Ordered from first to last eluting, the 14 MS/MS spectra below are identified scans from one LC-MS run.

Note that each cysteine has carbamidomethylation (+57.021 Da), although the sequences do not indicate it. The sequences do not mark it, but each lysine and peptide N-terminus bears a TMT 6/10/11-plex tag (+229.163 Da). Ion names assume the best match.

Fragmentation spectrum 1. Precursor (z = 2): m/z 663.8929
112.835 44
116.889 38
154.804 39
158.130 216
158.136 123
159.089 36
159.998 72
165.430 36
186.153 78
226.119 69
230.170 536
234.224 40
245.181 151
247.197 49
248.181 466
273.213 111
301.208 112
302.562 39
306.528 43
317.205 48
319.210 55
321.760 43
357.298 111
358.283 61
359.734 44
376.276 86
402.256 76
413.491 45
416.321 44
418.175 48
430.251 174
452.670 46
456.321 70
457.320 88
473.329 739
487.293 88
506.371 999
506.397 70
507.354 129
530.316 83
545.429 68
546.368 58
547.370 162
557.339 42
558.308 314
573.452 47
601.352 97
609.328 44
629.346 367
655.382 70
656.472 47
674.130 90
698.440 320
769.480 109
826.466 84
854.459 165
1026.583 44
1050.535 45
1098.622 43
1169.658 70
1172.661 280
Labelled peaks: 376.276 is y1; 473.329 is y2; 698.440 is y4; 769.480 is y5; 1026.583 is y7; 301.208 is b1; 430.251 is b2; 558.308 is b3; 629.346 is b4; 854.459 is b6; 273.213 is a1; 402.256 is a2; 530.316 is a3; 601.352 is a4; 826.466 is a6; 655.382 is parent-NH3++; 230.170 is tag ion
Possible peptides:
1. AEQAPQPK | confident
Modified residues: only the fixed ones
Cleavages seen: 6 of 7
Precursor neutral mass: 1325.771 Da

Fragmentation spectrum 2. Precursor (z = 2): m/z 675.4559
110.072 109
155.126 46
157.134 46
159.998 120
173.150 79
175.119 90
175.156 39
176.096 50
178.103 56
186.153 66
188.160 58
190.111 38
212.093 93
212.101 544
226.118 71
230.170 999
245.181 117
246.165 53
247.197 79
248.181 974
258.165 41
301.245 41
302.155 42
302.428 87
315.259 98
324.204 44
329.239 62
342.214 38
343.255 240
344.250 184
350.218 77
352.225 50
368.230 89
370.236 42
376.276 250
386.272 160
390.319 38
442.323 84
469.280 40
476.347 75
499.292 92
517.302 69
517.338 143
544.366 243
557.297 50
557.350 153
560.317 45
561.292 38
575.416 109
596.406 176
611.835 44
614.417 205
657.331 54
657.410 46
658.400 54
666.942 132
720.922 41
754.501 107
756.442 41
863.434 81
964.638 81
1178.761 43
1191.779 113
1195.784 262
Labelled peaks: 376.276 is y1; 544.366 is y3; 754.501 is y5; 964.638 is y7; 386.272 is b1; 596.406 is b3; 666.942 is parent-NH3++; 230.170 is tag ion
Possible peptides:
1. RPIPIPAK | probable
Modified residues: only the fixed ones
Cleavages seen: 4 of 7
Precursor neutral mass: 1348.897 Da

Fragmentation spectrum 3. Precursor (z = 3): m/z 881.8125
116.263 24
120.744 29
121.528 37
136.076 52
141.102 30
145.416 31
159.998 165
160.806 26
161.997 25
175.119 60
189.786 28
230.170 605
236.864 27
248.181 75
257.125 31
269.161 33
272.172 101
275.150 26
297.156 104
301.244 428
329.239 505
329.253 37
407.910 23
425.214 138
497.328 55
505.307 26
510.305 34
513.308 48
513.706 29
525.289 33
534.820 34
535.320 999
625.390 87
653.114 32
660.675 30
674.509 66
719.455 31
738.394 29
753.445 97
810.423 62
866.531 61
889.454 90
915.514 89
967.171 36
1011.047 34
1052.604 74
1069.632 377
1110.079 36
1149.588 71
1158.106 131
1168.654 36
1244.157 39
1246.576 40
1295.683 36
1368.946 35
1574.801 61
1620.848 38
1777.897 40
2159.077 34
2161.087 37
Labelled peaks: 175.119 is y1; 272.172 is y2; 1069.632 is y7; 535.320 is y7++; 738.394 is y10++; 810.423 is y12++; 1777.897 is y14; 889.454 is y14++; 1158.106 is y19++; 329.239 is b1; 497.328 is b3; 625.390 is b4; 753.445 is b5; 866.531 is b6; 1168.654 is b10; 1574.801 is b13; 1052.604 is y7-NH3; 1295.683 is y9-NH3; 1149.588 is y19-NH3++; 301.244 is a1; 257.125 is internal QQ; 297.156 is internal PAQ; 425.214 is internal PAQQ; 136.076 is Imm-Y; 230.170 is tag ion
Possible peptides:
1. VPAQQLGTGSYQDPNTKQPR | confident
Modified residues: only the fixed ones
Cleavages seen: 10 of 19
Precursor neutral mass: 2642.416 Da

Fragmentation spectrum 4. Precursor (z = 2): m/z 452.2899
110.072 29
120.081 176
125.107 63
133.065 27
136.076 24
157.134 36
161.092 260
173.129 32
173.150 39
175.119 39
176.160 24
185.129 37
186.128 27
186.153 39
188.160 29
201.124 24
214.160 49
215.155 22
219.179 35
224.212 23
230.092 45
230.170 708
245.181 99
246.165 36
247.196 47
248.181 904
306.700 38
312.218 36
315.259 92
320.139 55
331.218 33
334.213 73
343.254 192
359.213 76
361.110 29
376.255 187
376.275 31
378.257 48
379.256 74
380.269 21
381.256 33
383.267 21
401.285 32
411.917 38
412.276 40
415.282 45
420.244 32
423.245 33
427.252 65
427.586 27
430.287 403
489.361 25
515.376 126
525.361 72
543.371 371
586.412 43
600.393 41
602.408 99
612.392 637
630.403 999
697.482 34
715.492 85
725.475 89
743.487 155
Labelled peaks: 161.092 is y2; 343.254 is b1; 430.287 is b2; 543.371 is b3; 630.403 is b4; 743.487 is b5; 412.276 is b2-H2O; 525.361 is b3-H2O; 612.392 is b4-H2O; 725.475 is b5-H2O; 315.259 is a1; 515.376 is a3; 602.408 is a4; 715.492 is a5; 157.134 is internal LA-CO; 173.129 is internal SI-CO; 185.129 is internal LA; 201.124 is internal SI; 230.170 is tag ion
Possible peptides:
1. ISISLAA | probable
Modified residues: only the fixed ones
Cleavages seen: 5 of 6
Precursor neutral mass: 902.565 Da

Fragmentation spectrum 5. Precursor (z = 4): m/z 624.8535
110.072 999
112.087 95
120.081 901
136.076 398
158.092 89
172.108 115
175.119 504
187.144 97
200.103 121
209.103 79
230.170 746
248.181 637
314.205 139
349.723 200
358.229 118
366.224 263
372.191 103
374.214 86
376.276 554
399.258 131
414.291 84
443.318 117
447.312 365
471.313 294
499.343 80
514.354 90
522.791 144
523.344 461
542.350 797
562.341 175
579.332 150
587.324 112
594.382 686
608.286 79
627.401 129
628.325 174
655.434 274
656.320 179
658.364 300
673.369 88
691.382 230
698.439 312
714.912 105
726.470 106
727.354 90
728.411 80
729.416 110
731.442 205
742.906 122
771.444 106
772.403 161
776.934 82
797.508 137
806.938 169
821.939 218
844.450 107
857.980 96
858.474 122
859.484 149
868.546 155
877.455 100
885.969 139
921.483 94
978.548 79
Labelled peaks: 175.119 is y1; 374.214 is y3; 587.324 is y5; 658.364 is y6; 771.444 is y7; 772.403 is y13++; 821.939 is y14++; 885.969 is y15++; 921.483 is y16++; 358.229 is b2; 471.313 is b3; 542.350 is b4; 655.434 is b5; 726.470 is b6; 742.906 is b12++; 806.938 is b13++; 158.092 is y1-NH3; 877.455 is y15-NH3++; 443.318 is a3; 514.354 is a4; 112.087 is Imm-R-NH3; 230.170 is tag ion
Possible peptides:
1. AGLAIAQVMERDQLLANVQAR | confident
Modified residues: only the fixed ones
Cleavages seen: 14 of 20
Precursor neutral mass: 2495.385 Da

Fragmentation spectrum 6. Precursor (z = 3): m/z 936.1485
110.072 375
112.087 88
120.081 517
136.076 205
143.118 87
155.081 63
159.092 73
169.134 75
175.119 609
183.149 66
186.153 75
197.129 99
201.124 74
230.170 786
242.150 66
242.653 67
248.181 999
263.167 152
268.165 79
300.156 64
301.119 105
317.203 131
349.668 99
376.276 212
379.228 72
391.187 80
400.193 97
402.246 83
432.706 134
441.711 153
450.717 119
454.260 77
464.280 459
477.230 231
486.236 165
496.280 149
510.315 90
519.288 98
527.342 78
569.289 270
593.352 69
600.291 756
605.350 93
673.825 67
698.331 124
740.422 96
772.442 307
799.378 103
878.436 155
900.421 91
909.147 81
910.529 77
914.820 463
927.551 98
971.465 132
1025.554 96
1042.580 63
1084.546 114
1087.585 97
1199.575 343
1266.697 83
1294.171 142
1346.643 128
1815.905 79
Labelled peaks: 175.119 is y1; 527.342 is y4; 496.280 is y8++; 317.203 is b1; 454.260 is b2; 569.289 is b3; 698.331 is b4; 349.668 is b4++; 799.378 is b5; 400.193 is b5++; 900.421 is b6; 450.717 is b6++; 971.465 is b7; 486.236 is b7++; 1084.546 is b8; 1199.575 is b9; 600.291 is b9++; 1346.643 is b10; 673.825 is b10++; 1815.905 is b14; 510.315 is y4-NH3; 927.551 is y8-CH4SO; 464.280 is y8-CH4SO++; 1042.580 is y9-CH4SO; 391.187 is b5-H2O++; 441.711 is b6-H2O++; 477.230 is b7-H2O++; 914.820 is parent-CH4SO+++; 169.134 is internal PV-CO; 197.129 is internal PV; 242.150 is internal LQ; 300.156 is internal ALD; 110.072 is Imm-H; 112.087 is Imm-R-NH3; 120.081 is Imm-F; 230.170 is tag ion
Possible peptides:
1. SHDETTALDFLQLDAVFM(+15.99)PVRR | confident
Modified residues: oxidation on M18
Cleavages seen: 13 of 21
Precursor neutral mass: 2805.424 Da

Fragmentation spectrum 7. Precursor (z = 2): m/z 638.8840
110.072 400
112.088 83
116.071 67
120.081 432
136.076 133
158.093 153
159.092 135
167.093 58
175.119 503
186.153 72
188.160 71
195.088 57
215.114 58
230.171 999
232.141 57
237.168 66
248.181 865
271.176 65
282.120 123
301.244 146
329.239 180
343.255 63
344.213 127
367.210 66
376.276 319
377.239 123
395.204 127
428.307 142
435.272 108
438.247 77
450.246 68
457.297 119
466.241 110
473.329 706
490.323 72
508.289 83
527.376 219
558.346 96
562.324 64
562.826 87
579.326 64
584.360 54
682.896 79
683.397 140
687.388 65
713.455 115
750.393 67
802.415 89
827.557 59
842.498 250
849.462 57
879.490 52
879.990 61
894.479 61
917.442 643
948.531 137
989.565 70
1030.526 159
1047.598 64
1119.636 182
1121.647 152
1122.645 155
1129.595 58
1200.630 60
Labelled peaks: 175.119 is y1; 435.272 is y3; 750.393 is y5; 849.462 is y6; 948.531 is y7; 329.239 is b1; 428.307 is b2; 527.376 is b3; 713.455 is b4; 842.498 is b5; 989.565 is b6; 158.093 is y1-NH3; 271.176 is y2-NH3; 301.244 is a1; 112.088 is Imm-R-NH3; 120.081 is Imm-F; 159.092 is Imm-W; 230.171 is tag ion
Possible peptides:
1. VVVWEFLR | confident
Modified residues: only the fixed ones
Cleavages seen: 7 of 7
Precursor neutral mass: 1275.753 Da

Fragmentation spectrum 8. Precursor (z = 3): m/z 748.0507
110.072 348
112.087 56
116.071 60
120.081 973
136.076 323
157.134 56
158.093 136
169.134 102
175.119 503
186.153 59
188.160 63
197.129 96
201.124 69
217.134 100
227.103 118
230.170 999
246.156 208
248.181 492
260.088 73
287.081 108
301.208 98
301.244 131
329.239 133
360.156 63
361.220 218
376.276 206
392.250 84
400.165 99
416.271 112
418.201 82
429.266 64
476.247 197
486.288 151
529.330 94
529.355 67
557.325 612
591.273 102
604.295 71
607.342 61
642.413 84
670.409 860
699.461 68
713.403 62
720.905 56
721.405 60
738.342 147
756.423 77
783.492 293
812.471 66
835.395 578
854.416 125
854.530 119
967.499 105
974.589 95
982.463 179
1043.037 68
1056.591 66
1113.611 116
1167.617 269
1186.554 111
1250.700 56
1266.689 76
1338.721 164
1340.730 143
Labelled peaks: 175.119 is y1; 361.220 is y3; 476.247 is y4; 591.273 is y5; 738.342 is y6; 835.395 is y7; 418.201 is y7++; 982.463 is y8; 1186.554 is y10; 301.208 is b1; 429.266 is b2; 486.288 is b3; 557.325 is b4; 670.409 is b5; 783.492 is b6; 854.530 is b7; 1056.591 is b9; 1113.611 is b10; 158.093 is y1-NH3; 529.330 is a4; 642.413 is a5; 260.088 is internal SDG; 360.156 is internal PFD; 112.087 is Imm-R-NH3; 120.081 is Imm-F; 230.170 is tag ion
Possible peptides:
1. AQGAILASDGFFPFDDSVR | confident
Modified residues: only the fixed ones
Cleavages seen: 16 of 18
Precursor neutral mass: 2241.130 Da
Likely also present: VSILGFGAFEAR, 2+, precursor 748.43. Ions: 246.156 is y2; 416.271 is b2; 529.355 is b3; 699.461 is b5; 854.416 is y8; 967.499 is y9; 974.589 is b8; 1167.617 is y11; 1250.700 is b10

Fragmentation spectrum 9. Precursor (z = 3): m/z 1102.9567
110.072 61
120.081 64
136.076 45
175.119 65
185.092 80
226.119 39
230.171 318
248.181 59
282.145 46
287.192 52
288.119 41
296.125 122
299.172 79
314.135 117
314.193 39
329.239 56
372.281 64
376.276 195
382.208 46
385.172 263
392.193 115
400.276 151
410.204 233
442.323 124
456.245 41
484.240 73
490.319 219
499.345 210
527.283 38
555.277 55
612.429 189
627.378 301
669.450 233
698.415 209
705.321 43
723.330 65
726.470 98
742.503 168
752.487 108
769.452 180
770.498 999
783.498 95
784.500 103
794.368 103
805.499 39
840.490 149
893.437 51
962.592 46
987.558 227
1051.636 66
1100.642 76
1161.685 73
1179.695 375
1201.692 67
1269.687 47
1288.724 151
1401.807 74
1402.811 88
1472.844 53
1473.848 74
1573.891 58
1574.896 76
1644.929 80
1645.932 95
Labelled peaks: 376.276 is y1; 490.319 is y2; 627.378 is y3; 314.193 is y3++; 698.415 is y4; 769.452 is y5; 840.490 is y6; 987.558 is y7; 1100.642 is y8; 1201.692 is y9; 1288.724 is y10; 1401.807 is y11; 1472.844 is y12; 1573.891 is y13; 1644.929 is y14; 287.192 is b1; 400.276 is b2; 499.345 is b3; 612.429 is b4; 669.450 is b5; 770.498 is b6; 1051.636 is b9; 1179.695 is b10; 752.487 is b6-H2O; 1161.685 is b10-H2O; 372.281 is a2; 742.503 is a6; 185.092 is internal PS; 226.119 is internal QP; 282.145 is internal PPS; 288.119 is internal SEA; 296.125 is internal PSE-H2O; 314.135 is internal PSE; 385.172 is internal PSEA; 410.204 is internal PPSQ; 484.240 is internal PSEAV; 555.277 is internal PSEAVA; 110.072 is Imm-H; 120.081 is Imm-F; 230.171 is tag ion; 1402.811 is y11 M+1; 1473.848 is y12 M+1; 1574.896 is y13 M+1; 1645.932 is y14 M+1
Possible peptides:
1. GIVLGTPPSQPSEAVATALSTIFAAAHNK | confident
Modified residues: only the fixed ones
Cleavages seen: 22 of 28
Precursor neutral mass: 3305.848 Da

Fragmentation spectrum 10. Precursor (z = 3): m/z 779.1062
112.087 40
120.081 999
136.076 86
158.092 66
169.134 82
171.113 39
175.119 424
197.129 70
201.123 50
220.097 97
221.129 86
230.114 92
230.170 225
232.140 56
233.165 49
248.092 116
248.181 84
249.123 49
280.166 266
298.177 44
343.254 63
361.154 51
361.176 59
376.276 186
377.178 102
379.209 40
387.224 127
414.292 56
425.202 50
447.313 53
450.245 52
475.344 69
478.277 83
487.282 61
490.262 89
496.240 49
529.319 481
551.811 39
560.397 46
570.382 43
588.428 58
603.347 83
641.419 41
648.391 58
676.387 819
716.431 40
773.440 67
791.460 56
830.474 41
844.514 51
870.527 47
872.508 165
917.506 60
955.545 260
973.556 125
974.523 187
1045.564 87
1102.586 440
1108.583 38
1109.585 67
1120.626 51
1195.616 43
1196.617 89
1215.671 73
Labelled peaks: 175.119 is y1; 377.178 is y3; 490.262 is y4; 603.347 is y5; 716.431 is y6; 830.474 is y7; 917.506 is y8; 974.523 is y9; 1045.564 is y10; 1102.586 is y11; 1215.671 is y12; 343.254 is b1; 414.292 is b2; 529.319 is b3; 676.387 is b4; 773.440 is b5; 872.508 is b6; 973.556 is b7; 1120.626 is b8; 158.092 is y1-NH3; 955.545 is b7-H2O; 648.391 is a4; 844.514 is a6; 169.134 is internal PV-CO; 171.113 is internal LG; 197.129 is internal PV; 201.123 is internal VT; 221.129 is internal TF-CO; 249.123 is internal TF; 280.166 is internal PVT-H2O; 298.177 is internal PVT; 112.087 is Imm-R-NH3; 120.081 is Imm-F; 230.170 is tag ion
Possible peptides:
1. LADFPVTFLGAGSNLLISDR | confident
Modified residues: only the fixed ones
Cleavages seen: 18 of 19
Precursor neutral mass: 2334.297 Da

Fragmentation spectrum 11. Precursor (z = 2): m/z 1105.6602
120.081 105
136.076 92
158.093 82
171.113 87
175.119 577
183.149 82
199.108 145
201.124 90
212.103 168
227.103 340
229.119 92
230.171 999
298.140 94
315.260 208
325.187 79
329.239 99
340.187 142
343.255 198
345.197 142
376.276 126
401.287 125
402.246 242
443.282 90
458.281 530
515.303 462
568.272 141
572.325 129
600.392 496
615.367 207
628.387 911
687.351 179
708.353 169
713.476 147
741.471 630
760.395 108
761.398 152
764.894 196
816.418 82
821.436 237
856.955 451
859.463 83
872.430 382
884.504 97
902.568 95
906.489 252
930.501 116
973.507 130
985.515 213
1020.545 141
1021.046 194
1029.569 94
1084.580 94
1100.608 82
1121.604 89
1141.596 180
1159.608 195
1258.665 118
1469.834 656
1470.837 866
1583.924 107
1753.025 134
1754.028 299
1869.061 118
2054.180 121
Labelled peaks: 175.119 is y1; 902.568 is y8; 1469.834 is y13; 1753.025 is y16; 343.255 is b1; 458.281 is b2; 515.303 is b3; 628.387 is b4; 741.471 is b5; 158.093 is y1-NH3; 315.260 is a1; 600.392 is a4; 713.476 is a5; 325.187 is internal IPN; 568.272 is internal PNLNE; 230.171 is tag ion; 1470.837 is y13 M+1
Possible peptides:
1. IDGLIPNLNEITTLVSLR | probable
Modified residues: only the fixed ones
Cleavages seen: 7 of 17
Precursor neutral mass: 2209.306 Da

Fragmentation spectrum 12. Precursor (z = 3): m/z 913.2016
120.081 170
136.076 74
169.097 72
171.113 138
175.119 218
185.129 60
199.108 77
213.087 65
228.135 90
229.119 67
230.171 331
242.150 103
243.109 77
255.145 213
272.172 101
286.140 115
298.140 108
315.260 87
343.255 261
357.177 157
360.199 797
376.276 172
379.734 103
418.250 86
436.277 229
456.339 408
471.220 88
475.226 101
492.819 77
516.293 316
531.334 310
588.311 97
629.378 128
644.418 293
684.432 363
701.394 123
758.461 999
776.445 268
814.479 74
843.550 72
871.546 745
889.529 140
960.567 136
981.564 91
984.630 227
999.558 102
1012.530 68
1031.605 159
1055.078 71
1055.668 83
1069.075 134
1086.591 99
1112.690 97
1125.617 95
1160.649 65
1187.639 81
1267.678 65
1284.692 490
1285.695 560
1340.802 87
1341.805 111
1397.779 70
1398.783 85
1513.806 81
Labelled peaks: 175.119 is y1; 360.199 is y3; 475.226 is y4; 588.311 is y5; 701.394 is y6; 814.479 is y7; 999.558 is y9; 1086.591 is y10; 1187.639 is y11; 1284.692 is y12; 1397.779 is y13; 418.250 is b2; 531.334 is b3; 644.418 is b4; 758.461 is b5; 871.546 is b6; 984.630 is b7; 1055.668 is b8; 1112.690 is b9; 1340.802 is b11; 843.550 is a6; 171.113 is internal GL; 185.129 is internal IA; 199.108 is internal PT; 228.135 is internal LN; 229.119 is internal LD; 242.150 is internal QI; 286.140 is internal GLD; 357.177 is internal AGLD; 471.220 is internal PTSGQ; 230.171 is tag ion; 1285.695 is y12 M+1; 1341.805 is b11 M+1; 1398.783 is y13 M+1
Possible peptides:
1. STLLNLIAGLDLPTSGQILLDGQR | probable
Modified residues: only the fixed ones
Cleavages seen: 19 of 23
Precursor neutral mass: 2736.583 Da

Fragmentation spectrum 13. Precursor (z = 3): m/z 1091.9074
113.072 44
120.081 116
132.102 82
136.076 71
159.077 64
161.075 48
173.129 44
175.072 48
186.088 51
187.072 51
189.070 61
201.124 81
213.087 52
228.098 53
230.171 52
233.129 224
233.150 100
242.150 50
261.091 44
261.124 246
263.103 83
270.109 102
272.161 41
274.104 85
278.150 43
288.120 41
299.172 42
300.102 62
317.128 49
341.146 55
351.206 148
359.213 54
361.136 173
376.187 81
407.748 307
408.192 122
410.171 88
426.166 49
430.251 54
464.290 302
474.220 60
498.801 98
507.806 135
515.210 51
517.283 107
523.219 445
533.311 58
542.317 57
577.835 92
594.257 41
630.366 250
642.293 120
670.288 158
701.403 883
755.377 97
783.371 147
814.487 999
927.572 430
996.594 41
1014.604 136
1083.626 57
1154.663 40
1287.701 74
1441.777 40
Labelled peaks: 132.102 is y1; 233.150 is y2; 359.213 is b1; 430.251 is b2; 517.283 is b3; 630.366 is b4; 701.403 is b5; 814.487 is b6; 927.572 is b7; 1014.604 is b8; 1287.701 is b11; 996.594 is b8-H2O; 1083.626 is b9-H2O; 1154.663 is b10-H2O; 1441.777 is b13-H2O; 159.077 is internal AS; 161.075 is internal GM-CO; 173.129 is internal SL-CO; 175.072 is internal SS; 186.088 is internal QG; 187.072 is internal AD; 189.070 is internal GM; 201.124 is internal SL; 233.129 is internal PY-CO; 242.150 is internal IQ; 261.091 is internal ME; 261.124 is internal PY; 263.103 is internal FD; 270.109 is internal DAT-H2O; 272.161 is internal ASL; 274.104 is internal SAD; 288.120 is internal DAT; 299.172 is internal IQG; 317.128 is internal QGM; 361.136 is internal SSAD; 376.187 is internal DFL; 408.192 is internal PYF; 410.171 is internal FDF; 426.166 is internal YFD; 523.219 is internal PYFD; 670.288 is internal PYFDF; 783.371 is internal PYFDFL; 120.081 is Imm-F; 136.076 is Imm-Y; 230.171 is tag ion
Possible peptides:
1. EASLALLSSADATVAAPYFDFLIQGMETI | probable
Modified residues: only the fixed ones
Cleavages seen: 11 of 28
Precursor neutral mass: 3272.700 Da

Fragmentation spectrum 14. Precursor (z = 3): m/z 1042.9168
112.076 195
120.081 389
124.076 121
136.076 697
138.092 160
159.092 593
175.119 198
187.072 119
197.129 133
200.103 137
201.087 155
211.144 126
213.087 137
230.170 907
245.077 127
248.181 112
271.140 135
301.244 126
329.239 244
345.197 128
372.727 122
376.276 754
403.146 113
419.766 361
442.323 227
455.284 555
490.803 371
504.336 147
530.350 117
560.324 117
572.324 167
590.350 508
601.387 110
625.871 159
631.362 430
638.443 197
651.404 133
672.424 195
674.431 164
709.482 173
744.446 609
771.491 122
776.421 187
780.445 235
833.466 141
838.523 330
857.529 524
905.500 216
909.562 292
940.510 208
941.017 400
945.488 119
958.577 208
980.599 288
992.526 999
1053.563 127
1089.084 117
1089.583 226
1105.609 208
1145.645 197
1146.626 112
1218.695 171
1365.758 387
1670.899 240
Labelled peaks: 376.276 is y1; 504.336 is y2; 651.404 is y3; 780.445 is y4; 992.526 is y6; 1105.609 is y7; 1218.695 is y8; 329.239 is b1; 442.323 is b2; 638.443 is b4; 709.482 is b5; 838.523 is b6; 909.562 is b7; 980.599 is b8; 1365.758 is b12; 301.244 is a1; 271.140 is internal AAQ; 120.081 is Imm-F; 159.092 is Imm-W; 230.170 is tag ion
Possible peptides:
1. VLPVAEAAQAADWIMILLPDEFQK | confident
Modified residues: only the fixed ones
Cleavages seen: 15 of 23
Precursor neutral mass: 3125.729 Da

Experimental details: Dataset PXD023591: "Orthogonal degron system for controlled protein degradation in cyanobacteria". The origin of the sample is Synechococcus elongatus PCC 7942 = FACHB-805. Sample details: strain: PCC 7942; method: TMT labelling, nanoLC-MS/MS Q Exactive HF-X, HCD DDA; mixed conditions: uninduced, 2 h induced, 4 h induced degron system (3 replicates each). Enzyme: trypsin.